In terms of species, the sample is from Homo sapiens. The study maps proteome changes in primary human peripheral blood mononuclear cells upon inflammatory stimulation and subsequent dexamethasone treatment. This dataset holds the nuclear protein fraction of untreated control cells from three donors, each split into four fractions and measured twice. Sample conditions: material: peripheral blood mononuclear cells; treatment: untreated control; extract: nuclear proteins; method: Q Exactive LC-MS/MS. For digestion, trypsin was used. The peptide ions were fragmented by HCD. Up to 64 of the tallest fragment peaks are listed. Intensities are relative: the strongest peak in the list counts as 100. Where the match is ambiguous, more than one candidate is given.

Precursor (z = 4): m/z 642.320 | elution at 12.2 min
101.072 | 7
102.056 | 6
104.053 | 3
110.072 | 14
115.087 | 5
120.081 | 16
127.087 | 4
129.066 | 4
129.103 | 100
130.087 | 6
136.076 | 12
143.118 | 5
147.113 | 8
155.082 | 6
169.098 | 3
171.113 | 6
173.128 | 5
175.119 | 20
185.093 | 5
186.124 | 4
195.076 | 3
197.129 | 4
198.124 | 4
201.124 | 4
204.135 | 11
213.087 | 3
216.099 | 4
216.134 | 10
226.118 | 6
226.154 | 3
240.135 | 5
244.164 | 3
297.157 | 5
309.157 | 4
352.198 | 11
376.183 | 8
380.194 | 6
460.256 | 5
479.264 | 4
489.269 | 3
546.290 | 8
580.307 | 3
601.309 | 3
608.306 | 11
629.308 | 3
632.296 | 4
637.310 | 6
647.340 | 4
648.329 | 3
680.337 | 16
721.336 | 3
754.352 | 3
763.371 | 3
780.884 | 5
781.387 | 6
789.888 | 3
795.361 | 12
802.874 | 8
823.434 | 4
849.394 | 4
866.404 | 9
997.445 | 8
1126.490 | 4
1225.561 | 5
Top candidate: (pyro)-QTNTDKEKIKEKGSFSDTGLGDGK
Assignment confidence: 90%
Modifications: cyclisation to pyroglutamate on the N-terminus
Formula: C108H176N30O42
Share of listed intensity explained: 41%
Bond coverage: 9 of 23
Source protein: Thyroid hormone receptor-associated protein 3 (THRAP3, Q9Y2W1)
Observed mass: 2565.251 Da
Peak labels: 129.103 -> y1-H2O | 120.081 -> imm F | 204.135 -> y2 | 147.113 -> y1 | 546.290 -> y6 | 376.183 -> y4 | 101.072 -> imm Q | 130.087 -> y1-NH3 | 102.056 -> imm E | 185.093 -> a2 | 647.340 -> y7 | 186.124 -> y2-H2O | 849.394 -> y9 | 489.269 -> y5 | 213.087 -> b2 | 763.371 -> y15^2+ | 195.076 -> b2-H2O